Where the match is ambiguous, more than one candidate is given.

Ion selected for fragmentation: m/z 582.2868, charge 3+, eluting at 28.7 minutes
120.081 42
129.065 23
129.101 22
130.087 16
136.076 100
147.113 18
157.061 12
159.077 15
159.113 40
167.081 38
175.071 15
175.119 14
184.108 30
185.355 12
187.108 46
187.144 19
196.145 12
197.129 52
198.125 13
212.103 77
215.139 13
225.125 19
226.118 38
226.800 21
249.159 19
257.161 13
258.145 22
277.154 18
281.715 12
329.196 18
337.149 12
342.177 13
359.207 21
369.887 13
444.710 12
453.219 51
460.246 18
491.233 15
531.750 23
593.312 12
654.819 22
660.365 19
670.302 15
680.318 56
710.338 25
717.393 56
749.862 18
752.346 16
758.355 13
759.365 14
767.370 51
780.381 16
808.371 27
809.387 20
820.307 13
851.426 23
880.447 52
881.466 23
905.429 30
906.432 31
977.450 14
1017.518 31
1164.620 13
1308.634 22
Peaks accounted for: 175.119 [y1]; 359.207 [y3]; 460.246 [y4]; 660.365 [y6]; 717.393 [y7]; 880.447 [y8]; 1017.518 [y9]; 1308.634 [y12]; 654.819 [y12^2]; 767.370 [y14^2]; 212.103 [b2]; 342.177 [y3-NH3]; 710.338 [b7-H2O]; 184.108 [a2]; 258.145 [int(GSI)]; 120.081 [imm. F]; 136.076 [imm. Y]
ID: PNPQGSFHYGSITPSR
Est. probability: 99%
Close rivals: none
Precursor mass error: +3.3 ppm
Share of listed intensity explained: 38%
Backbone bonds with an ion: 9 of 15
Taxon: Olea europaea
Neutral mass: 1743.839 Da

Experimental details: The sample is from Olea europaea subsp. europaea. The sample: strain: cultivar Galega vulgar, embryogenic line; material: conditioned culture medium (secretome). Digestion: trypsin. Spectra from Orbitrap Exploris 240.